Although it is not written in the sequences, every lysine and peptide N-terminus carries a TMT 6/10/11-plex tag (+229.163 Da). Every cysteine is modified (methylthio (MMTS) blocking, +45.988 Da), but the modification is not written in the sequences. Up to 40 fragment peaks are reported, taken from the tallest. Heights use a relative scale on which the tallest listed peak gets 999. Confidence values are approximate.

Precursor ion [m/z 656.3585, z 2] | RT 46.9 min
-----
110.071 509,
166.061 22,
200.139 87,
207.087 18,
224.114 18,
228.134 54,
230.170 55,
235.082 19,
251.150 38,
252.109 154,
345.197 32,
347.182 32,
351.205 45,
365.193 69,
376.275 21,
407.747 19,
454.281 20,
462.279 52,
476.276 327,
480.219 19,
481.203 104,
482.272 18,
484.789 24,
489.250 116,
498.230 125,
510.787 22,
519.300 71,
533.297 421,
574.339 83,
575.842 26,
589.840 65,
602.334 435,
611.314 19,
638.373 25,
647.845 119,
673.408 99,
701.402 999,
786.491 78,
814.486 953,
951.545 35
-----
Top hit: DGSIVIHNLD [99%]
Modified residues: only the fixed ones | Molecular formula: C54[13C]4H95N14[15N]O19 | Calculated mass: 1310.7033 Da | Share of listed intensity explained: 93% | Bonds covered: 8 of 9 | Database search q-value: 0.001 | Peptide ends: one end was not made by the enzyme
Labelled peaks: [(701.402, "b5"), (814.486, "b6"), (110.071, "immonium H"), (602.334, "b4"), (533.297, "b8++"), (476.276, "b7++"), (252.109, "int(HN)"), (498.230, "y4"), (647.845, "precursor-NH3++"), (489.250, "b3"), (481.203, "y4-NH3"), (673.408, "a5"), (200.139, "int(NL-CO)"), (574.339, "a4"), (786.491, "a6"), (365.193, "int(IHN)"), (589.840, "b9++"), (230.170, "cleaved tag"), (228.134, "int(NL)"), (251.150, "int(IH)"), (951.545, "b7"), (347.182, "y6-NH3++"), (345.197, "b1"), (480.219, "y4-H2O"), (611.314, "y5"), (224.114, "int(HN-CO)")]

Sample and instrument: Derived from Mus musculus. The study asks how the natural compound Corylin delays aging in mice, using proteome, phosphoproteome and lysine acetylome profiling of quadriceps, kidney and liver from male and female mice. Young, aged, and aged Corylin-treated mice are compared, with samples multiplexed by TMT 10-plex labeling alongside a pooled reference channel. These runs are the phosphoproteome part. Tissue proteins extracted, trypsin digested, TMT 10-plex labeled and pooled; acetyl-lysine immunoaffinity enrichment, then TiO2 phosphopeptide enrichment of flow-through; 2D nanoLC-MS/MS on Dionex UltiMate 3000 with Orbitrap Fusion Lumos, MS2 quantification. Sample details: strain: C57BL/6J; material: quadriceps muscle; extract: TiO2 phosphopeptide enrichment (acetyl-lysine flow-through); sex: female; mixed groups: young, aged, aged + Corylin, pooled reference. The sample was digested using trypsin. Spectra from Orbitrap Fusion Lumos.